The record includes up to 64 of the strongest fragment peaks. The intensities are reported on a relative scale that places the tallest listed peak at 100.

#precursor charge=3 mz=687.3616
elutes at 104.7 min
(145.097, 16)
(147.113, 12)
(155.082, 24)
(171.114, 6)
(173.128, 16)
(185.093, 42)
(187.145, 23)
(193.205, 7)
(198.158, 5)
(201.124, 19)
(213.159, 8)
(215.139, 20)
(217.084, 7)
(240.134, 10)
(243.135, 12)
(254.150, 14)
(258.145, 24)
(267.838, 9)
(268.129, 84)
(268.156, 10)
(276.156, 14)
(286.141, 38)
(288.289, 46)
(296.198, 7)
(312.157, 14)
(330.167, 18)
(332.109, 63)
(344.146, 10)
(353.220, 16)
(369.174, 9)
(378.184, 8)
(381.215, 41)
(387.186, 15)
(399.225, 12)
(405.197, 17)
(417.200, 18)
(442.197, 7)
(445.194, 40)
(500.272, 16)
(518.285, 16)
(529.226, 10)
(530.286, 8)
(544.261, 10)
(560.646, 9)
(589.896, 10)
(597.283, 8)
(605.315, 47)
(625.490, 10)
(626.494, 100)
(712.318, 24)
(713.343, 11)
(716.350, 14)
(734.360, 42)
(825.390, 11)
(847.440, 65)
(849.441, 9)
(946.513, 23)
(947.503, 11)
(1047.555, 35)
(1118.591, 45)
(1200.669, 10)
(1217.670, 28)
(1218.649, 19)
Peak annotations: y(1) +K = 147.113; y(2) +E = 276.156; y(3) +E = 405.197; y(4) +I = 518.285; y(5) +S = 605.315; y(6) +E = 734.360; y(7) +L = 847.440; y(8) +V = 946.513; y(9) +T = 1047.555; y(10) +A = 1118.591; y(11) +V = 1217.670; b(2) +(ac)-AA = 185.093; b(3) +T = 286.141; b(4) +I = 399.225; b(5) +T = 500.272; y(3)-H2O = 387.186; y(6)-H2O = 716.350; b(3)-H2O = 268.129; b(4)-H2O = 381.215; b(6)-H2O = 597.283; b(7)-H2O = 712.318; a(3) = 258.145; internal VA = 171.114; internal TV-CO = 173.128; internal TI-CO = 187.145; internal TV = 201.124; internal IV = 213.159; internal TI = 215.139; internal TD = 217.084; internal LE = 243.135; internal ITD-H2O = 312.157; internal ITD = 330.167; internal TDD = 332.109; internal DDI = 344.146; internal ITDD = 445.194
Sequences that fit: {"(ac)-AATITDDIVATVLESIEEK": 0.99}
Calculated mass: 2059.0572 Da; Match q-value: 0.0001

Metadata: Digestion enzyme: trypsin. Fragmentation technique: HCD.